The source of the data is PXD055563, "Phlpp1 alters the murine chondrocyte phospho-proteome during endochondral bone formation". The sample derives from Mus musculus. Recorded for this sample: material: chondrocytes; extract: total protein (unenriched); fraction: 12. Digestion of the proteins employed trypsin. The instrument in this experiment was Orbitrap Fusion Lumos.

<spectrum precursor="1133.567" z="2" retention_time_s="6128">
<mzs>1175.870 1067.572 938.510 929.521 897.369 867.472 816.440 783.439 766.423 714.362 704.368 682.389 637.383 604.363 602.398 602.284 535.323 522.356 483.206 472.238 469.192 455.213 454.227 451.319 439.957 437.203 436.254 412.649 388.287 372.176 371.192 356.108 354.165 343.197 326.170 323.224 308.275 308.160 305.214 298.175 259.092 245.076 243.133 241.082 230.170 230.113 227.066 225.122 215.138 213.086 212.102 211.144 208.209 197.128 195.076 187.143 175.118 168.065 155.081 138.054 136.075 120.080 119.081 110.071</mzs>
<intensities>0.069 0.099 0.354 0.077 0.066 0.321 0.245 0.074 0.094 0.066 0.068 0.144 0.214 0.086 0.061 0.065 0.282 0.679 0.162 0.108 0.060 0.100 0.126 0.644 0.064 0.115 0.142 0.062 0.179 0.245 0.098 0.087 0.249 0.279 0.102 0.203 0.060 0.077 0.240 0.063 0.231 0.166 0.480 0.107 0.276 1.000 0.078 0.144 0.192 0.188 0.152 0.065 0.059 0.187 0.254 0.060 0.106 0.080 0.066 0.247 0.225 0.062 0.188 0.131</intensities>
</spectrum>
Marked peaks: 212.102 (b2-18); 213.086 (b2-17); 230.113 (b2); 305.214 (tag ion); 326.170 (b3-17); 343.197 (b3); 354.165 (int LEE-18); 371.192 (int QLE); 372.176 (int LEE); 451.319 (y1); 454.227 (b4-18); 455.213 (b4-17); 472.238 (b4); 522.356 (y2); 637.383 (y3); 714.362 (b6); 766.423 (y4); 867.472 (y5); 938.510 (y6)
Putative IDs:
#1 TQLEELEDELQATEDAK(+304.21): confident, 99%
PTMs: a TMTpro tag on K17 | Theoretical neutral mass: 2265.1185 Da | Residues whose order the peaks leave open: T1-Q2, E5-L6, E7-Q11